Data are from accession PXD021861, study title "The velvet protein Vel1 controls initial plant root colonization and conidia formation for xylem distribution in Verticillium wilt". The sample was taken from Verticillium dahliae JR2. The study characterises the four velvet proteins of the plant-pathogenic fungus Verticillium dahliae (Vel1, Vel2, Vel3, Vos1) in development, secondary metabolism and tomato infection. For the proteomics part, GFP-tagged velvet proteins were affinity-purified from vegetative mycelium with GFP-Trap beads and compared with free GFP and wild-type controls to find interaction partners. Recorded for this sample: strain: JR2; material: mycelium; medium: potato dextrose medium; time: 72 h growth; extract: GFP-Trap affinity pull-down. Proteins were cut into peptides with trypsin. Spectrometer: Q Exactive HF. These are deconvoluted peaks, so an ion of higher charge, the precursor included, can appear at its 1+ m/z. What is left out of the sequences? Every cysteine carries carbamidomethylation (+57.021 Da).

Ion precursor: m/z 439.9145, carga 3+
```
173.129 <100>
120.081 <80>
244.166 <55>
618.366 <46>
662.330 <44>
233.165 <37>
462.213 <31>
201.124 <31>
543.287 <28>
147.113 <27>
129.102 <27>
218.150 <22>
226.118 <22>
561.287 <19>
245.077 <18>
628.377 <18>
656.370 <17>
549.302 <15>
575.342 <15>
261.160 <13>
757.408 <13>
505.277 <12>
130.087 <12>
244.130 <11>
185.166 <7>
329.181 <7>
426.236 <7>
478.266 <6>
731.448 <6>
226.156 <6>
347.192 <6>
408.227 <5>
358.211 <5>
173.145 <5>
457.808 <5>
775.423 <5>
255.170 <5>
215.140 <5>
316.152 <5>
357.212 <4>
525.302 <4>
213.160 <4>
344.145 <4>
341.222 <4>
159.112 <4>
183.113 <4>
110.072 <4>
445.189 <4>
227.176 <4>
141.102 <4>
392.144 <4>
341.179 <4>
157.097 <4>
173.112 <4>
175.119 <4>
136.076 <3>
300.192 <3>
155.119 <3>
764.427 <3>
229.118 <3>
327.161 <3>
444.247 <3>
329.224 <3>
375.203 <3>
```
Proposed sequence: SLVGSVLTVDEAK
Estimated probability: 0.99
Lower-ranked matches: none close
Modifications: none | Molecular formula: C57H100N14O21 | Precursor error: +2.2 ppm | Intensity explained: 54% | Protein: quinol--cytochrome-c reductase (BJF96_g4743, A0A2J8EBX3) | Observed mass: 1316.722 Da
Peak annotations:
- 129.102: y1-H2O
- 130.087: y1-NH3
- 147.113: y1
- 157.097: int(VG)
- 173.129: a2
- 183.113: b2-H2O
- 185.166: int(LV-CO)
- 201.124: b2
- 213.160: int(LV)
- 215.140: int(LT)
- 218.150: y2
- 226.118: int(VGS-H2O)
- 244.130: int(VGS)
- 245.077: int(DE)
- 300.192: b3
- 316.152: int(TVD)
- 329.181: y3-H2O
- 344.145: int(VDE)
- 347.192: y3
- 357.212: b4
- 426.236: b5-H2O
- 444.247: b5
- 445.189: y4-NH3
- 462.213: y4
- 525.302: b6-H2O
- 543.287: y5-H2O
- 561.287: y5
- 662.330: y6
- 757.408: y7-H2O
- 775.423: y7